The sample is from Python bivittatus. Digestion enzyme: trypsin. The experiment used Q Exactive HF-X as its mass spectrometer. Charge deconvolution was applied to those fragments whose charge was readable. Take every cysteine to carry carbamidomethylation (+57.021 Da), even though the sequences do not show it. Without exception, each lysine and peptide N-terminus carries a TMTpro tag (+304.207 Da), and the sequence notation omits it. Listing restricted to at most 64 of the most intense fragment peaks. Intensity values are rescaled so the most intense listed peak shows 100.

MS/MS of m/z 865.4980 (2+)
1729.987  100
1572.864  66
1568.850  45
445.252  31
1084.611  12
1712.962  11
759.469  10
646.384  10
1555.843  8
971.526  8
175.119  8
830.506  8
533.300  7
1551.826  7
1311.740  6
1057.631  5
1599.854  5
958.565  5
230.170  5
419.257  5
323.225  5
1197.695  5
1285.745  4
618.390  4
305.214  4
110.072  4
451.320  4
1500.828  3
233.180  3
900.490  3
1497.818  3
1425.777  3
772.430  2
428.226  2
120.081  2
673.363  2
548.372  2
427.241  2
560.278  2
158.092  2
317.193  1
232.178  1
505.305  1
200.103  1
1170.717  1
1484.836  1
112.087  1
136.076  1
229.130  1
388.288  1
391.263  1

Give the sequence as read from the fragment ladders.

Neutral mass 1728.981 Da (precursor m/z 865.4980, 2+).

y fragments, read from the C-terminus, starting with one water and one proton (19.018):
y1 175.119: +156.101 = R
y3 317.193: +142.074 = a gap consistent with A + A
y4 445.252: +128.059 = Q
y5 560.278: +115.026 = D
y6 673.363: +113.085 = L/I
y7 772.430: +99.067 = V
y8 900.490: +128.060 = Q
y9 971.526: +71.036 = A
y10 1084.611: +113.085 = L/I
y11 1197.695: +113.084 = L/I
y12 1311.740: +114.045 = N
Going from the last y ion to the whole peptide (MH+): 418.25 = N with the terminal +304.21

b ladder, read from the N-terminal end, beginning with a proton (1.007):
b1 419.257: +418.250 = N with the terminal +304.21
b2 533.300: +114.043 = N
b3 646.384: +113.084 = L/I
b4 759.469: +113.085 = L/I
b5 830.506: +71.037 = A
b6 958.565: +128.059 = Q
b7 1057.631: +99.066 = V
b8 1170.717: +113.086 = L/I
b9 1285.745: +115.028 = D
b11 1484.836: +199.091 = a gap consistent with A + Q
Final b -> MH+ less water: 227.14 = a gap consistent with A + R, or L/I + N, or Q + V

Across the two ladders, b 1484.836 to the complement of y 317.193: 71.03 = A
Across the two ladders, b 1484.836 to the complement of y 175.119: 71.04 = A

It matches NNILAQVLDQAAR, which is 1728.981 Da by calculation. Caveat: nothing in these steps tells L from I.

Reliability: firm
Matched peaks: 112.087 immonium R-NH3, 158.092 y1-NH3, 175.119 y1, 229.130 y2-NH3, 305.214 tag ion, 317.193 y3, 391.263 a1, 419.257 b1, 427.241 y4-H2O, 428.226 y4-NH3, 445.252 y4, 505.305 a2, 533.300 b2, 560.278 y5, 618.390 a3, 646.384 b3, 673.363 y6, 759.469 b4, 772.430 y7, 830.506 b5, 900.490 y8, 958.565 b6, 971.526 y9, 1057.631 b7, 1084.611 y10, 1170.717 b8, 1197.695 y11, 1285.745 b9, 1311.740 y12, 1484.836 b11, 1729.987 parent